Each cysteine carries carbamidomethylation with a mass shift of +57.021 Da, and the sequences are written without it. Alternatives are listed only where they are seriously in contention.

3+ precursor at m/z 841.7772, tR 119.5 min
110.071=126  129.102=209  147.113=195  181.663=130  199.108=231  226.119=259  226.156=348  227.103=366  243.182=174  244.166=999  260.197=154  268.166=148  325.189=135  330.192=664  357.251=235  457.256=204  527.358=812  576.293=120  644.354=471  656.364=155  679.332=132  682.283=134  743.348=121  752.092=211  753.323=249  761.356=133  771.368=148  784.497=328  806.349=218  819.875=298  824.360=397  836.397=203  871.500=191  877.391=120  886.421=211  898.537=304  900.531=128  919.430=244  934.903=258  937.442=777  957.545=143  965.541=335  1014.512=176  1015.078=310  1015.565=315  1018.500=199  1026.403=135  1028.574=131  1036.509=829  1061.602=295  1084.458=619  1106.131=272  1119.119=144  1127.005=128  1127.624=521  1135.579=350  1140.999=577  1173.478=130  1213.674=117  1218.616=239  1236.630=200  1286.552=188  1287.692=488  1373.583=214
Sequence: EAASDAHAALVVTPEYNGSIPAVIK [0.99]
Mods: none
Chemical formula: C112H179N29O37
Precursor mass error: +3.2 ppm
Backbone bonds with an ion: 13 of 24
Taxon: Mycobacterium tuberculosis
Order not shown by the fragments: E1-H7, P14-E15, G18-I20, P21-V23
Annotated peaks:
110.071=126 [immonium H]  129.102=209 [y1-H2O]  147.113=195 [y1]  181.663=130 [none]  199.108=231 [none]  226.119=259 [none]  226.156=348 [none]  227.103=366 [none]  243.182=174 [none]  244.166=999 [none]  260.197=154 [y2]  268.166=148 [int(PAV)]  325.189=135 [none]  330.192=664 [none]  357.251=235 [none]  457.256=204 [none]  527.358=812 [y5]  576.293=120 [none]  644.354=471 [y12(2+)]  656.364=155 [none]  679.332=132 [none]  682.283=134 [b7]  743.348=121 [none]  752.092=211 [none]  753.323=249 [b8]  761.356=133 [none]  771.368=148 [none]  784.497=328 [y8]  806.349=218 [b9-H2O]  819.875=298 [none]  824.360=397 [b9]  836.397=203 [none]  871.500=191 [none]  877.391=120 [none]  886.421=211 [none]  898.537=304 [y9]  900.531=128 [none]  919.430=244 [b10-H2O]  934.903=258 [none]  937.442=777 [b10]  957.545=143 [none]  965.541=335 [none]  1014.512=176 [none]  1015.078=310 [none]  1015.565=315 [none]  1018.500=199 [b11-H2O]  1026.403=135 [none]  1028.574=131 [none]  1036.509=829 [b11]  1061.602=295 [y10]  1084.458=619 [none]  1106.131=272 [none]  1119.119=144 [none]  1127.005=128 [none]  1127.624=521 [none]  1135.579=350 [b12]  1140.999=577 [none]  1173.478=130 [none]  1213.674=117 [none]  1218.616=239 [b13-H2O]  1236.630=200 [b13]  1286.552=188 [none]  1287.692=488 [y12]  1373.583=214 [none]

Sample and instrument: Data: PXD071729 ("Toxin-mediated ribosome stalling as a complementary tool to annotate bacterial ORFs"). The sample analysed here came from Mycobacterium tuberculosis H37Rv. Enzyme: trypsin. MS instrument: Orbitrap Eclipse.